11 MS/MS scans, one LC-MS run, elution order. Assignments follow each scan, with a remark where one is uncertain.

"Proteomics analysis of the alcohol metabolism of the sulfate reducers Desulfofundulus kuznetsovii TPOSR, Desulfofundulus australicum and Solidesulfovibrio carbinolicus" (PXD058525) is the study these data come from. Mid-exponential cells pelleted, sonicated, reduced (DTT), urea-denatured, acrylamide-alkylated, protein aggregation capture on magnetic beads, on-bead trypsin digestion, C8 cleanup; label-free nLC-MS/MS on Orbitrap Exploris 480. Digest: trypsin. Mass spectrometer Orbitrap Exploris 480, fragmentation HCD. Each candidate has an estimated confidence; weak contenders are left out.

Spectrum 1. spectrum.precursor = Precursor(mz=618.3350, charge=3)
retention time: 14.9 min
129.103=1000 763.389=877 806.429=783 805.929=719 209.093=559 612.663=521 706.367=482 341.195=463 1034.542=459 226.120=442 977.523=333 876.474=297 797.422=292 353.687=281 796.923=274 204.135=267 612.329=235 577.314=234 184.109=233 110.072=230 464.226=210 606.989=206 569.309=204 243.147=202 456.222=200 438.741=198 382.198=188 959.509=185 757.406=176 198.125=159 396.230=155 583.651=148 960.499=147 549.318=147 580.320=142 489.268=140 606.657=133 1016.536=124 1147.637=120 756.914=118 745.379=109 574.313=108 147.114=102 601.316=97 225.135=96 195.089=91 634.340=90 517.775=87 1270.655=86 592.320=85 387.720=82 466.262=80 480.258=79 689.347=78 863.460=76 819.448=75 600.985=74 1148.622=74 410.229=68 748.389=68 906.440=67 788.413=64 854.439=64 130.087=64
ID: NKPH[Oxidation]VNIGTIGHIDHGK
Match probability: 70%
Competing matches: nothing close
Interpreted peaks: y1-H2O (129.103); y7 (763.389); y15^2 M+1 (806.429); y15^2 (805.929); precursor-NH3^3 (612.663); b6 (706.367); y3 (341.195); y10 (1034.542); b2-NH3 (226.120); b9 (977.523); b8 (876.474); y15-NH3^2 (797.422); b6^2 (353.687); y15-H2O^2 (796.923); y2 (204.135); precursor-H2O^3 (612.329); int(PH[Oxidation]VNI) (577.314); imm. H (110.072); int(PH[Oxidation]VN) (464.226); y5 (569.309); b2 (243.147); y4 (456.222); b8^2 (438.741); y7^2 (382.198); b9-H2O (959.509); y14^2 (757.406); b9-NH3 (960.499); y16^3 (580.320); b9^2 (489.268); y10-H2O (1016.536); b11 (1147.637); y7-H2O (745.379); b11^2 (574.313); y1 (147.114); b2-H2O (225.135); int(GH) (195.089); b12-NH3^2 (634.340); y10^2 (517.775); b5 (592.320); b9-H2O^2 (480.258); b6-NH3 (689.347); b7 (819.448); b7^2 (410.229); b14-NH3^2 (748.389); y1-NH3 (130.087)

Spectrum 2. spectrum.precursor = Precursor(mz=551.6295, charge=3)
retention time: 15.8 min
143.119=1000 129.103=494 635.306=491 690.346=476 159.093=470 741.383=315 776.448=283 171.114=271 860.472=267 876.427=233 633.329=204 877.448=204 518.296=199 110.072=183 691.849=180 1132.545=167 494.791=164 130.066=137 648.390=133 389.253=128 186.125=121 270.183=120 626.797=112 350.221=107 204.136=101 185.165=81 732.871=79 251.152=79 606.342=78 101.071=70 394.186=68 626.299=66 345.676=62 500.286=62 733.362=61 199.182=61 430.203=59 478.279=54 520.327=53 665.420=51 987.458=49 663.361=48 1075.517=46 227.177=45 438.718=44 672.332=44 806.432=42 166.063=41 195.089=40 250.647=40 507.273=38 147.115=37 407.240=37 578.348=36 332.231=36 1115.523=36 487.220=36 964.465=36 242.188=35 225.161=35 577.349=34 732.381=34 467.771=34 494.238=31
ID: GIVIHGAQWGDEGKGK isolated at M+1
Match probability: 99%
Competing matches: nothing close
PTMs: none
Theoretical neutral mass: 1650.8478 Da
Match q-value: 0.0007
Interpreted peaks: a2 (143.119); y1-H2O (129.103); y12^2 (635.306); y7 (690.346); imm. W (159.093); y14^2 (741.383); b8 (776.448); b2 (171.114); y8 (876.427); y6 (633.329); y5 (518.296); imm. H (110.072); y13^2 (691.849); y11 (1132.545); b7 (648.390); y4 (389.253); y2-H2O (186.125); b3 (270.183); y12-NH3^2 (626.797); int(VIH) (350.221); y2 (204.136); y14-NH3^2 (732.871); int(IH) (251.152); imm. Q (101.071); int(HGAQ) (394.186); y12-H2O^2 (626.299); y7^2 (345.676); y5-H2O (500.286); y8-NH3^2 (430.203); b5 (520.327); y9-NH3 (987.458); y10 (1075.517); y8^2 (438.718); y7-H2O (672.332); int(HG) (195.089); y5-H2O^2 (250.647); y1 (147.115); int(VIHG) (407.240); b6 M+1 (578.348); y3 (332.231); y11-NH3 (1115.523); a3 (242.188); b6 (577.349); y14-H2O^2 (732.381); y9-NH3^2 (494.238)

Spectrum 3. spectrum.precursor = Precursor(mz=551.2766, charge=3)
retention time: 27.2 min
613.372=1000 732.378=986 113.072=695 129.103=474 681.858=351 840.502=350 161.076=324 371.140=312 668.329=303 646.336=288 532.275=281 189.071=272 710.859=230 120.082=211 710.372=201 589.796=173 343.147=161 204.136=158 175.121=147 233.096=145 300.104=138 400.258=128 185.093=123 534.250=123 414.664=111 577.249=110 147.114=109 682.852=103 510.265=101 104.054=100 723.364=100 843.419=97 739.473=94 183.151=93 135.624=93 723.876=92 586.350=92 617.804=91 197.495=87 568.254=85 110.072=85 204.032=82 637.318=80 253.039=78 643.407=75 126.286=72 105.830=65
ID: GMTAIDTGAPISVPVGK with a calcium ion in place of two protons (+37.947 Da) (unlocalised)
Match probability: 90%
Competing matches: nothing close
Interpreted peaks: y15^2 (732.378); y1-H2O (129.103); y14^2 (681.858); a2 (161.076); y13^2 (646.336); b2 (189.071); y12^2 (589.796); b4-H2O (343.147); y2 (204.136); y4 (400.258); y1 (147.114); imm. M (104.054); y15-NH3^2 (723.876)

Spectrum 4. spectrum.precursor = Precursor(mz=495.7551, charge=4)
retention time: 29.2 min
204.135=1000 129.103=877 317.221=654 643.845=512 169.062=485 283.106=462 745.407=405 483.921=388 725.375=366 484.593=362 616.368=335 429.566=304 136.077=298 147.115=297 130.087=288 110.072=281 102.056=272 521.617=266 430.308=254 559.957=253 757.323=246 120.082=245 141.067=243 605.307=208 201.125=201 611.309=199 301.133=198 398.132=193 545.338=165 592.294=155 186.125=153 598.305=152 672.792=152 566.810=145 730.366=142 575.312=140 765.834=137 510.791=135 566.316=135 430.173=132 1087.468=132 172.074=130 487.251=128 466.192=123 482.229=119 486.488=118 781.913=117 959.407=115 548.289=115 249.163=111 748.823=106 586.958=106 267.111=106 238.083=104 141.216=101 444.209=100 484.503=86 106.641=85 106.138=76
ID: EGNDLYHEFKEADILGK isolated at M+2
Match probability: 90%
Competing matches: nothing close
PTMs: none
Theoretical neutral mass: 1976.9480 Da
Interpreted peaks: y2 (204.135); y1-H2O (129.103); y3 (317.221); y11^2 (643.845); b2-H2O (169.062); b3-H2O (283.106); y7 (745.407); y12^3 (483.921); y12^2 (725.375); y6 (616.368); y11^3 (429.566); imm. Y (136.077); y1 (147.115); y1-NH3 (130.087); imm. H (110.072); a1 (102.056); y13^3 (521.617); y4 (430.308); y14^3 (559.957); imm. F (120.082); int(YH) (301.133); b4-H2O (398.132); y5 (545.338); b15^3 (592.294); y2-H2O (186.125); b11-H2O^2 (672.792); y10-NH3^2 (566.810); y10^2 (575.312); b13-H2O^2 (765.834); y9^2 (510.791); y10-H2O^2 (566.316); int(YHE) (430.173); b9-H2O (1087.468); int(GN) (172.074); y13^2 (781.913); int(HE) (267.111); int(KEAD) (444.209)

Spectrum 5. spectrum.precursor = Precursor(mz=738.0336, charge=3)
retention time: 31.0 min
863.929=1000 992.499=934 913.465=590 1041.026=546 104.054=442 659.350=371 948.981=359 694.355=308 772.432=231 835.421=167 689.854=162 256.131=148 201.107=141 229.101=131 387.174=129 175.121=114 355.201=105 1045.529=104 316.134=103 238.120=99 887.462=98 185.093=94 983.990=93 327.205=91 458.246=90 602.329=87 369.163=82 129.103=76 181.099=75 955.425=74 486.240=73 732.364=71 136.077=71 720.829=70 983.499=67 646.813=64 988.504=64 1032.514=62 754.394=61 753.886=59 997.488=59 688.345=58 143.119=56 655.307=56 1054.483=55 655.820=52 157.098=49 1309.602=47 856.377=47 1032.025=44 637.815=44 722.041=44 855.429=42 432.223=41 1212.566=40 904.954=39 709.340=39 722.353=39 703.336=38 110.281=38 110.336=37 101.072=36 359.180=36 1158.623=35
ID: no reliable match

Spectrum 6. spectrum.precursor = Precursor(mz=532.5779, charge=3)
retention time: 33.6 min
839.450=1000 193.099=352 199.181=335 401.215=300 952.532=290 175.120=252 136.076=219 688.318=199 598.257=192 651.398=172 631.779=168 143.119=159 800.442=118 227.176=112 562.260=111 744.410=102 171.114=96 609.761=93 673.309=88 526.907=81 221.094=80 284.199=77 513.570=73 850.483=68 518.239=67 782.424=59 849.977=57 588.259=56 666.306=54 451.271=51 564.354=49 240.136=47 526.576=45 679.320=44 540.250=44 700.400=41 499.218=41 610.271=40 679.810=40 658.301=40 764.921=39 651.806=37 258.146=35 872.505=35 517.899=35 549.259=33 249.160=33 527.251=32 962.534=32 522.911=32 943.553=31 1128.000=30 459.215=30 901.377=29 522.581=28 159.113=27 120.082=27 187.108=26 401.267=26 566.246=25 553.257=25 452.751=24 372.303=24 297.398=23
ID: GYLSPYFITDPER, carrying a calcium ion in place of two protons (+37.947 Da) at an undetermined site
Match probability: 30%
Competing matches: nothing close
Interpreted peaks: a2 (193.099); y3 (401.215); y1 (175.120); imm. Y (136.076); y11^2 (688.318); y10^2 (631.779); precursor-NH3^3 (526.907); b2 (221.094); y12^3 (513.570); y9^2 (588.259); precursor-H2O^3 (526.576); y11-H2O^2 (679.320); y11-NH3^2 (679.810); y11^3 (459.215); imm. F (120.082)

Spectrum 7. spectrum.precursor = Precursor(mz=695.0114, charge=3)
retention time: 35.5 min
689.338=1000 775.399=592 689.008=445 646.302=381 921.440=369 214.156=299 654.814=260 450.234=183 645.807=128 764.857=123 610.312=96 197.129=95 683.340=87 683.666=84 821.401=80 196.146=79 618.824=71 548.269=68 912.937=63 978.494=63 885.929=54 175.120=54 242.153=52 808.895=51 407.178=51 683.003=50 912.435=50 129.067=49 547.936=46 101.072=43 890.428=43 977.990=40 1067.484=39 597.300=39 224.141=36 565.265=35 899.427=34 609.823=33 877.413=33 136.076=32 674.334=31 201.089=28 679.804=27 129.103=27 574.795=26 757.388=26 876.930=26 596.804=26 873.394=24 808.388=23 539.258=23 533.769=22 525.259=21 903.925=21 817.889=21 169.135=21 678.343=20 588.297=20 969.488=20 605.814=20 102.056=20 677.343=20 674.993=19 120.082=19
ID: QIAELGIYPAVDPLDSTSR with a calcium ion in place of two protons (+37.947 Da) (unlocalised)
Match probability: 90%
Competing matches: nothing close
Interpreted peaks: precursor-NH3^3 (689.338); y7 (775.399); precursor-H2O^3 (689.008); y17^2 (921.440); a2 (214.156); y4 (450.234); y14^2 (764.857); y15^2 (821.401); y17-NH3^2 (912.937); y18^2 M+1 (978.494); y16^2 (885.929); y1 (175.120); b2 (242.153); y17-H2O^2 (912.435); a1 (101.072); y18^2 (977.990); b2-H2O (224.141); y5 (565.265); y16-NH3^2 (877.413); imm. Y (136.076); int(AE) (201.089); y12^2 (679.804); y7-H2O (757.388); y16-H2O^2 (876.930); y6 (678.343); imm. E (102.056)

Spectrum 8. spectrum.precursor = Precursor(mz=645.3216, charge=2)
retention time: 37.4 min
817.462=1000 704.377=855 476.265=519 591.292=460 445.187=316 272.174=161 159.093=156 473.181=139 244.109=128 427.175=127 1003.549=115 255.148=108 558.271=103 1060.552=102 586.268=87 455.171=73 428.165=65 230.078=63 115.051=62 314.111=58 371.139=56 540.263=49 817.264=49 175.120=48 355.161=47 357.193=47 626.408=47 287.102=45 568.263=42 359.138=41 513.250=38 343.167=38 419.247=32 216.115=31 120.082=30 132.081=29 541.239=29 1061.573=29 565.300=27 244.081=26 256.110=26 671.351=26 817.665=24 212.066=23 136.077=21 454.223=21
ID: GGN[Deamidated]GWLLDGFPR
Match probability: 98%
Competing matches: nothing close
PTMs: deamidation on N3
Theoretical neutral mass: 1288.6200 Da
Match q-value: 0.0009
Interpreted peaks: y7 (817.462); y6 (704.377); y4 (476.265); y5 (591.292); a5 (445.187); y2 (272.174); imm. W (159.093); b5 (473.181); int(GW) (244.109); y8 (1003.549); y2-NH3 (255.148); a6 (558.271); y9 (1060.552); b6 (586.268); b5-H2O (455.171); b3 (230.078); b2 (115.051); y1 (175.120); int(GWL) (357.193); b4 (287.102); b6-H2O (568.263); int(N[Deamidated]GW) (359.138); y3 (419.247); int(GW-CO) (216.115); imm. F (120.082); b3-H2O (212.066)

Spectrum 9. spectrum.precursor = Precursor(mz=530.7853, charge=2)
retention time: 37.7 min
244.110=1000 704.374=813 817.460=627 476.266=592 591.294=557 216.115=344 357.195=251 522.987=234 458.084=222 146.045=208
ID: GWLLDGFPR
Match probability: 99%
Competing matches: nothing close
PTMs: none
Theoretical neutral mass: 1059.5502 Da
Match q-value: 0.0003
Interpreted peaks: b2 (244.110); y6 (704.374); y7 (817.460); y4 (476.266); y5 (591.294); a2 (216.115); b3 (357.195)

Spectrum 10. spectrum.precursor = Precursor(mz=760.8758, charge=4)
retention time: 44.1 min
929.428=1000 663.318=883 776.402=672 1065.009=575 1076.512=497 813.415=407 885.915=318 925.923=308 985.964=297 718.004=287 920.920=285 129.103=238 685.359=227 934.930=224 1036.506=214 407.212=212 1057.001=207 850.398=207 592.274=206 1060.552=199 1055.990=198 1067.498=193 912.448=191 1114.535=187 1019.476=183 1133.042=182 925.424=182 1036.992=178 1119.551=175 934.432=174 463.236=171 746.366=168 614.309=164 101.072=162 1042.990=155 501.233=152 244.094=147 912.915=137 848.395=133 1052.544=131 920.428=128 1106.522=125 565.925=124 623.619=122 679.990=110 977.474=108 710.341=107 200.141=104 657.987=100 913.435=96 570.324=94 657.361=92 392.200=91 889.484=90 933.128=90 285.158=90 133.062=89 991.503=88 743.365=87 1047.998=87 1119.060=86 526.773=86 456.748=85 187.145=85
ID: DQKEIAQVGTISANSDATIGNIIAEAMNK with a potassium ion in place of a proton (+37.956 Da) (unlocalised)
Match probability: 90%
Competing matches: nothing close
Interpreted peaks: y18^2 (929.428); y6 (663.318); y7 (776.402); y21^2 (1065.009); b21^2 (1076.512); b7 (813.415); y17^2 (885.915); b18-NH3^2 (925.923); y19^2 (985.964); y18-NH3^2 (920.920); y1-H2O (129.103); b6 (685.359); b18^2 M+1 (934.930); y20^2 (1036.506); b7^2 (407.212); y16^2 (850.398); y5 (592.274); y10 (1060.552); y21-H2O^2 (1055.990); b21-H2O^2 (1067.498); y22^2 (1114.535); b20^2 (1019.476); b22^2 (1133.042); b18-H2O^2 (925.424); b18^2 (934.432); y4 (463.236); b5 (614.309); imm. Q (101.072); b4 (501.233); b2 (244.094); b16^2 (848.395); b10-H2O (1052.544); y18-H2O^2 (920.428); y19-NH3^2 (977.474); a6 (657.361); y3 (392.200); y8 (889.484); y27^3 (933.128); int(QVG) (285.158); b10-H2O^2 (526.773); b8^2 (456.748)

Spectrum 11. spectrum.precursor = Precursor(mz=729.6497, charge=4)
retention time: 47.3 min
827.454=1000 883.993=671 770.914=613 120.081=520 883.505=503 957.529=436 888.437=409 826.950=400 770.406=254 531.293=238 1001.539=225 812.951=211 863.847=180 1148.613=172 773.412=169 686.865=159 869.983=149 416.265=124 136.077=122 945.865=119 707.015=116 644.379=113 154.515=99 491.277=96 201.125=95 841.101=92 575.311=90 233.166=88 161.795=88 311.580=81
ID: VRDLFEQARGQ[Deamidated]APAIIFIDELDALGR isolated at M+1
Match probability: 45%
Competing matches: VRDLFEQ[Deamidated]ARGQAPAIIFIDELDALGR isolated at M+1 40%
Interpreted peaks (first sequence): b15^2 (827.454); b16^2 (883.993); b14^2 (770.914); imm. F (120.081); b17^2 (957.529); y8 (888.437); y5 (531.293); y9 (1001.539); y10 (1148.613); y7 (773.412); b12^2 (686.865); y4 (416.265); y6 (644.379)